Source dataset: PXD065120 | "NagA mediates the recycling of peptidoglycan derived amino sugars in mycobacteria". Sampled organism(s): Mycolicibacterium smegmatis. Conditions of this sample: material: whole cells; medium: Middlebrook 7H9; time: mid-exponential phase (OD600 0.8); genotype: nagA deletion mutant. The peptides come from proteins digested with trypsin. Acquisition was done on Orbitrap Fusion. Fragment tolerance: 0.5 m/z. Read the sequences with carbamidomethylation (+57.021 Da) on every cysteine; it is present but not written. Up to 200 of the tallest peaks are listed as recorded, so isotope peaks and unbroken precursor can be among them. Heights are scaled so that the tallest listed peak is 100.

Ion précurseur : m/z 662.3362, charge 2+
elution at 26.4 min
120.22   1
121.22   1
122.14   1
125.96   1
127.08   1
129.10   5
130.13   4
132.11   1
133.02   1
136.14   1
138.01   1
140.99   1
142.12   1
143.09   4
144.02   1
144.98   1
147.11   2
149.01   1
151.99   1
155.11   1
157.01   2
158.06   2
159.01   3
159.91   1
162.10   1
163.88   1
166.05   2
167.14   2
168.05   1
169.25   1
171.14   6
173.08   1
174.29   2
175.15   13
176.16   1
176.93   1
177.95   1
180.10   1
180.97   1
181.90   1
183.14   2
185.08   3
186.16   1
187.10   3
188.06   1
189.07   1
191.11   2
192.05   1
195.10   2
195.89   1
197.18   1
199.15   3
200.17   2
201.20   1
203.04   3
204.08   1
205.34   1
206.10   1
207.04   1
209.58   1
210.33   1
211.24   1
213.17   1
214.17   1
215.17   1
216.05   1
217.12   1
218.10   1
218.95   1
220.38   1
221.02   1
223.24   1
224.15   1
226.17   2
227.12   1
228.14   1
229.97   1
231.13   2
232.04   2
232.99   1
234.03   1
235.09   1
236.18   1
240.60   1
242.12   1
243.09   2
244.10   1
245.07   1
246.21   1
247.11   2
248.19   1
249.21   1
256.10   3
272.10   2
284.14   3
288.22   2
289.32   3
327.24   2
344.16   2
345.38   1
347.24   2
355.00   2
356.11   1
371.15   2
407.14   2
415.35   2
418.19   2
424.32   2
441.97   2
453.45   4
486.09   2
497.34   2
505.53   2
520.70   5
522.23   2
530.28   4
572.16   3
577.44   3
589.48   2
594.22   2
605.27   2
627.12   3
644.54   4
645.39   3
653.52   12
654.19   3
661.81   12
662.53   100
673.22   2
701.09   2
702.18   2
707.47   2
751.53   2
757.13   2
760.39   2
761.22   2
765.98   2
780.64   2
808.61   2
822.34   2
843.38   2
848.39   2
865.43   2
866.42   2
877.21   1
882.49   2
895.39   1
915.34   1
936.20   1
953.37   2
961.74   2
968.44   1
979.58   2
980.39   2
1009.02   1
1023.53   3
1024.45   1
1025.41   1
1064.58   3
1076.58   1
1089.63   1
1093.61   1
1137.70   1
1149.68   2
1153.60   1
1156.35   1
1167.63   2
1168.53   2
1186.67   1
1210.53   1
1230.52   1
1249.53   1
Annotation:
136.14	imm Y
143.09	a2
171.14	b2
175.15	y1
284.14	b3
371.15	b4
418.19	y3
424.32	b5-H2O
520.70	y9^2
605.27	b6
653.52	precursor-H2O^2
882.49	y7
953.37	y8
1149.68	b11
1153.60	y10
First choice: AVLSAYGDESRR 0.99
Formula: C55H90N18O20
Bond coverage: 7 of 11
Neutral mass: 1322.658 Da
Order taken from the database: A1-V2, G7-E9, S10-R11